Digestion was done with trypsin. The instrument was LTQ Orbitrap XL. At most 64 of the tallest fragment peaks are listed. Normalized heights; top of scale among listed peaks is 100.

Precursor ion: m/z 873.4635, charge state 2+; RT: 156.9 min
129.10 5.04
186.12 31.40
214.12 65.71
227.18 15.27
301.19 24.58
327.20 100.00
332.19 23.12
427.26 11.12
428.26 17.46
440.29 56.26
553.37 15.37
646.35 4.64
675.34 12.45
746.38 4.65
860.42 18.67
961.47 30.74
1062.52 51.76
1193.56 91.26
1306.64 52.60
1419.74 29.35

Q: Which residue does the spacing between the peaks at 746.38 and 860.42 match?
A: Taking the difference yields 114.04, in agreement with asparagine (N), residue mass 114.04.

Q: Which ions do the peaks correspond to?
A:
a2: 186.12
b2: 214.12
int. IL: 227.18
b3: 327.20
b4: 440.29
b5: 553.37
y7: 675.34
y8: 746.38
y9: 860.42
y10: 961.47
y11: 1062.52
y12: 1193.56
y13: 1306.64
y14: 1419.74

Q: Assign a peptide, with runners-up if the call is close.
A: NVILIMTTNAGAETAAR
Reliability: secure, 99%

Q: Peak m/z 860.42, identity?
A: m/z 860.42 represents y9, namely the last 9 residues (NAGAETAAR), charge 1+.

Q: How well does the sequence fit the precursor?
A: m/z (calc) = 873.4644; error = -1.0 ppm.